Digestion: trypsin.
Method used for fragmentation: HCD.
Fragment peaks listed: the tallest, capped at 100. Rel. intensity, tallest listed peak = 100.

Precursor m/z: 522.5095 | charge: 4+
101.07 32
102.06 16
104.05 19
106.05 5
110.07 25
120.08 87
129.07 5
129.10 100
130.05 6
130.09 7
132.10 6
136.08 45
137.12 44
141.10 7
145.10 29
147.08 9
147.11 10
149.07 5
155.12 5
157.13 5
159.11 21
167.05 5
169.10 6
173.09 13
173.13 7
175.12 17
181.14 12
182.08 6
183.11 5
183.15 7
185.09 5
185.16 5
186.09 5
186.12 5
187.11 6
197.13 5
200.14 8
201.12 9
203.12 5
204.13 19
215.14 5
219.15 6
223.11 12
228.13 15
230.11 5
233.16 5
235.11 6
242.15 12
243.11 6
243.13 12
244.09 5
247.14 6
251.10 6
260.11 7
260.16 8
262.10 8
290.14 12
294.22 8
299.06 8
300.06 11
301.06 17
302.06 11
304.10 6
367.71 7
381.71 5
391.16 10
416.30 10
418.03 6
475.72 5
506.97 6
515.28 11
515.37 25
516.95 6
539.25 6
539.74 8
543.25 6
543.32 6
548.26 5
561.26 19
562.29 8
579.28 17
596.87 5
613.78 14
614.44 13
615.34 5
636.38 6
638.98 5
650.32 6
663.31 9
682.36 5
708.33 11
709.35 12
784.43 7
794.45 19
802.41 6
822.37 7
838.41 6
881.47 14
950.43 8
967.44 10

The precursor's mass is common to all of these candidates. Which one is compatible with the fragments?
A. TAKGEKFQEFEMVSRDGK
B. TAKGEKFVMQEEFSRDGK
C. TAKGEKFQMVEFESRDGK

Candidate B.

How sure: very high, 99%
Fragment ions: 147.11 = y1 +K, 204.13 = y2 +G, 562.29 = y5 +SRD, 709.35 = y6 +F, 838.41 = y7 +E, 967.44 = y8 +E, 548.26 = y9^2 +Q, 613.78 = y10^2 +M, 663.31 = y11^2 +V, 638.98 = y16^3, 173.09 = b2 +TA, 615.34 = b6, 381.71 = b7^2 +F, 129.10 = y1-H2O, 130.09 = y1-NH3, 186.12 = y2-H2O, 187.11 = y2-NH3, 950.43 = y8-NH3, 539.25 = y9-H2O^2, 539.74 = y9-NH3^2, 145.10 = a2, 101.07 = Q immonium, 102.06 = E immonium, 104.05 = M immonium, 120.08 = F immonium